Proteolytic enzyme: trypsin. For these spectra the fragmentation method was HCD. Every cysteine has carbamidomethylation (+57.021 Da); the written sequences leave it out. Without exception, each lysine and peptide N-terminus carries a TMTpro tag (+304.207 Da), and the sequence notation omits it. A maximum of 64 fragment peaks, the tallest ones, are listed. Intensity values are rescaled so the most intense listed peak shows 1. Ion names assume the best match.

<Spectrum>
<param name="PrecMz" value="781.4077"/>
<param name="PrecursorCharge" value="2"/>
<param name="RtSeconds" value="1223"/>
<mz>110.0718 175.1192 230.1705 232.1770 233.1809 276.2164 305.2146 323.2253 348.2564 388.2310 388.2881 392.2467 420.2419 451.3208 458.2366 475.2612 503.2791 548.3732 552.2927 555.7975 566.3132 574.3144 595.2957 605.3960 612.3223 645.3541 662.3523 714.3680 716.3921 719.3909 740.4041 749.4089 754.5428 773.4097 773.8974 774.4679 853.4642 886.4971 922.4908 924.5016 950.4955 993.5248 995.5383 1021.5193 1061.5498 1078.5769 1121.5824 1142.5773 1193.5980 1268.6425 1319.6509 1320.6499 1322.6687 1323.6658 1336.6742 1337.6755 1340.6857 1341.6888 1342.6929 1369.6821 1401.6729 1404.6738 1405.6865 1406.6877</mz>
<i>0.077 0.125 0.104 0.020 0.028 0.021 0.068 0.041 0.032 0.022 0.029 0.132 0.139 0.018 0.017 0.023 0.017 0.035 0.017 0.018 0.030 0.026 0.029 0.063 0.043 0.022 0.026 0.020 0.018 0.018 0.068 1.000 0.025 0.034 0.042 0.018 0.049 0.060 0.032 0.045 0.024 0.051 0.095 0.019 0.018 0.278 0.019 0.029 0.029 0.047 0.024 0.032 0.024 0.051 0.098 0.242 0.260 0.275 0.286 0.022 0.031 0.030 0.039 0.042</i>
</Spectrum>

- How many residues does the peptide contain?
  A total of 12 residues.

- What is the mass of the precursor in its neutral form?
  Mass (neutral) 1560.801 Da, computed as (m/z − 1.00728) × 2.

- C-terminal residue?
  Arginine (R)

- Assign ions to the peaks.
  110.0718 imm(H), 175.1192 y1, 305.2146 cleaved tag, 388.2310 y3, 392.2467 a1, 420.2419 b1, 458.2366 y4-NH3, 475.2612 y4, 503.2791 b2-CH4SO, 574.3144 b3-CH4SO, 595.2957 y5-NH3, 612.3223 y5, 645.3541 b4-CH4SO, 716.3921 b5-CH4SO, 749.4089 precursor-CH4SO²⁺, 773.4097 b6-CH4SO, 853.4642 y8, 886.4971 b7-CH4SO, 924.5016 y9, 950.4955 b7, 995.5383 y10, 1078.5769 y11-CH4SO, 1142.5773 y11, 1369.6821 b11-H2O

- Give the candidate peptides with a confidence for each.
  1. DM[+15.9949]AAAGLHSNVR: very high, 99%

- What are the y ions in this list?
  y1, y3, y4, y5, y8, y9, y10 and y11.